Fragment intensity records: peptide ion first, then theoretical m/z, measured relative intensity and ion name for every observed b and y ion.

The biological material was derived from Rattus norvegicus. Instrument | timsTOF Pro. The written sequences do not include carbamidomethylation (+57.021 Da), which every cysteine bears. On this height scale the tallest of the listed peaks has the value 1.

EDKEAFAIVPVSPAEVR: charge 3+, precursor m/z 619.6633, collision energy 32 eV
-----
427.740;0.935 <y8^2+>
571.320;0.636 <y5>
658.352;0.649 <y6>
757.420;0.974 <y7>
791.357;0.948 <b7>
854.473;0.766 <y8>
904.441;0.675 <b8>
953.541;1.000 <y9>
1003.509;0.688 <b9>
-----

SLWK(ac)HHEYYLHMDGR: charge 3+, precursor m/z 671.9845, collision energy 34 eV
-----
232.140;0.390 <y2>
308.137;0.616 <y5^2+>
347.167;0.518 <y3>
364.679;0.708 <y6^2+>
387.203;0.384 <b3>
446.211;0.518 <y7^2+>
478.208;0.585 <y4>
480.738;0.439 <b7^2+>
527.742;0.695 <y8^2+>
557.308;0.494 <b4>
562.270;0.549 <b8^2+>
592.264;0.884 <y9^2+>
615.267;0.732 <y5>
643.801;0.537 <b9^2+>
660.793;1.000 <y10^2+>
694.367;0.250 <b5>
700.343;0.542 <b10^2+>
728.351;0.421 <y6>
729.323;0.744 <y11^2+>
768.873;0.408 <b11^2+>
814.375;0.756 <y12^2+>
831.426;0.256 <b6>
834.393;0.287 <b12^2+>
891.414;0.567 <y7>
891.906;0.598 <b13^2+>
907.415;0.530 <y13^2+>
960.469;0.128 <b7>
963.957;0.354 <y14^2+>
1054.478;0.542 <y8>
1183.520;0.232 <y9>
1286.595;0.177 <b9>
1320.579;0.281 <y10>
1399.679;0.262 <b10>
1457.638;0.415 <y11>
-----

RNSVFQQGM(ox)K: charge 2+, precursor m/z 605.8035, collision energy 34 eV
-----
351.170;0.235 <y3>
358.183;0.696 <b3>
457.252;0.626 <b4>
479.228;1.000 <y4>
604.320;0.887 <b5>
607.287;0.652 <y5>
732.379;0.557 <b6>
754.355;0.200 <y6>
860.437;0.800 <b7>
917.459;0.078 <b8>
940.456;0.669 <y8>
1064.494;0.374 <b9>
-----

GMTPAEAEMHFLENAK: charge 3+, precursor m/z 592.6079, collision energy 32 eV
-----
290.117;0.522 <b3>
429.727;1.000 <y7^2+>
461.235;0.425 <y4>
528.218;0.575 <b10^2+>
574.320;0.366 <y5>
659.808;0.642 <y11^2+>
695.327;0.679 <y12^2+>
721.388;0.567 <y6>
743.853;0.776 <y13^2+>
794.377;0.530 <y14^2+>
858.447;0.425 <y7>
989.487;0.075 <y8>
1118.530;0.269 <y9>
1189.567;0.478 <y10>
1318.610;0.321 <y11>
-----

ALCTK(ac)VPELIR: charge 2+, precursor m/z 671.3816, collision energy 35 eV
-----
345.159;0.551 <b3>
446.207;0.449 <b4>
530.330;0.301 <y4>
616.312;0.122 <b5>
627.382;0.981 <y5>
715.381;0.314 <b6>
726.451;1.000 <y6>
812.433;0.327 <b7>
896.556;0.506 <y7>
941.476;0.250 <b8>
997.604;0.333 <y8>
1157.635;0.250 <y9>
-----

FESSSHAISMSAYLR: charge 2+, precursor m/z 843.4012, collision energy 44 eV
-----
277.118;0.473 <b2>
364.150;0.732 <b3>
451.266;0.946 <y3>
538.214;0.509 <b5>
609.336;0.393 <y5>
675.273;0.205 <b6>
740.376;0.455 <y6>
746.310;0.938 <b7>
827.408;0.438 <y7>
859.394;0.536 <b8>
940.492;0.589 <y8>
946.427;0.420 <b9>
1011.529;1.000 <y9>
1148.588;0.447 <y10>
1235.536;0.080 <b12>
1235.620;0.366 <y11>
1322.652;0.411 <y12>
-----

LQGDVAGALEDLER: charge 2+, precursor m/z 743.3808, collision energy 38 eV
-----
242.150;0.683 <b2>
299.171;0.211 <b3>
414.198;0.478 <b4>
417.246;0.450 <y3>
513.267;0.489 <b5>
532.273;0.395 <y4>
584.304;0.533 <b6>
641.325;0.322 <b7>
661.315;0.122 <y5>
712.362;0.217 <b8>
774.399;0.478 <y6>
825.446;0.111 <b9>
845.436;0.395 <y7>
902.458;0.361 <y8>
954.489;0.267 <b10>
973.495;1.000 <y9>
1072.563;0.300 <y10>
1187.590;0.261 <y11>
1244.612;0.211 <y12>
-----

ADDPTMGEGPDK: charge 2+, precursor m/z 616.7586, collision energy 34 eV
-----
302.098;0.761 <b3>
359.193;0.477 <y3>
416.214;0.211 <y4>
500.199;0.789 <b5>
545.257;0.651 <y5>
602.278;0.257 <y6>
631.239;0.532 <b6>
688.261;0.514 <b7>
733.319;0.404 <y7>
834.366;1.000 <y8>
931.419;0.413 <y9>
1046.446;0.404 <y10>
1161.473;0.707 <y11>
-----